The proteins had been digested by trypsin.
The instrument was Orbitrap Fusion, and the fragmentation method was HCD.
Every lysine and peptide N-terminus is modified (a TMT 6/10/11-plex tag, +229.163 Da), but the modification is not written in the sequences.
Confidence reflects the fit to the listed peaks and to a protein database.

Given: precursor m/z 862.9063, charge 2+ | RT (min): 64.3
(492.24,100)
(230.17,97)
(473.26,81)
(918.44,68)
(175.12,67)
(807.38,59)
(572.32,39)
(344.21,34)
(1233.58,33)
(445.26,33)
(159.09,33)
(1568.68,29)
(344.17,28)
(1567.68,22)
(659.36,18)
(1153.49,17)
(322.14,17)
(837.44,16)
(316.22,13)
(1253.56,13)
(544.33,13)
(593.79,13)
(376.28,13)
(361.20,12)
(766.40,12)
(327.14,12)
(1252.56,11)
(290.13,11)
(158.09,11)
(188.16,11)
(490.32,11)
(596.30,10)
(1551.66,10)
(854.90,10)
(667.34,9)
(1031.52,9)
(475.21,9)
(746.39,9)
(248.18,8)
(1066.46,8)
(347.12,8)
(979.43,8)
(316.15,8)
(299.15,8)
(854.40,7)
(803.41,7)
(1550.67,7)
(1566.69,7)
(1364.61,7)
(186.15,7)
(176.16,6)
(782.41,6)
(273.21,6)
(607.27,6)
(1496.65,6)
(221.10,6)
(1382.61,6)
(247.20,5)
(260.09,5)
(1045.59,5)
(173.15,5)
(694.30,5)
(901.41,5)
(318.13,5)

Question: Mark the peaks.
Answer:
  158.09 y(1)-NH3
  159.09 Imm-W
  175.12 y(1)
  230.17 intact tag
  260.09 internal SGD
  290.13 internal MW-CO
  316.15 internal EVS
  316.22 a(1)
  318.13 internal MW
  344.17 y(2)-NH3
  344.21 b(1)
  347.12 internal SSGD
  361.20 y(2)
  445.26 a(2)
  473.26 b(2)
  475.21 y(3)-NH3
  492.24 y(3)
  544.33 a(3)
  572.32 b(3)
  607.27 y(4)
  659.36 b(4)
  694.30 y(5)
  746.39 b(5)
  803.41 b(6)
  807.38 y(6)
  854.40 p-NH3 2+
  854.90 p-NH3 2+ isotope
  901.41 b(7)-NH3
  918.44 b(7)
  979.43 y(8)
  1031.52 b(8)
  1066.46 y(9)
  1153.49 y(10)
  1233.58 b(10)
  1252.56 y(11)
  1253.56 y(11) isotope
  1364.61 b(11)

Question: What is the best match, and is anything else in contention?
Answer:
1. NEVSSGDLSDMWR | 0.99

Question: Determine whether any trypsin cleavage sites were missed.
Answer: None were missed.